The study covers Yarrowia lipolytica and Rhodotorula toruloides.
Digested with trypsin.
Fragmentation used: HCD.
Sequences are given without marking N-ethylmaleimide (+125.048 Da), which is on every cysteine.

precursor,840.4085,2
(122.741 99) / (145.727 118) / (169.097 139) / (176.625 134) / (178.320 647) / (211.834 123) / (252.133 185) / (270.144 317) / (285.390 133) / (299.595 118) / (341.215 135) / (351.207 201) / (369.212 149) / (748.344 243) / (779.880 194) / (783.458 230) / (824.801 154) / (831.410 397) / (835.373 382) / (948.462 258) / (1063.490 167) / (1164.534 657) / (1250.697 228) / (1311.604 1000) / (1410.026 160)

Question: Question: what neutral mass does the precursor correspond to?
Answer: By the relation M = (m/z − 1.00728) × 2, M is 1678.802 Da.

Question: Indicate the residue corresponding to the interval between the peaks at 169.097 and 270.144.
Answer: Observed 101.047, residue mass 101.048, matched to threonine (T).

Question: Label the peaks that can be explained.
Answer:
* 1311.604 = y12
* 1164.534 = y11
* 831.410 = p-H2O(2+)
* 835.373 = y8
* 270.144 = b3
* 948.462 = y9
* 748.344 = y7
* 252.133 = b3-H2O
* 1063.490 = y10
* 369.212 = b4
* 169.097 = b2
* 341.215 = a4

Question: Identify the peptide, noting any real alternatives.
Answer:
1. APTVFTDLSGTEQGEK [99%]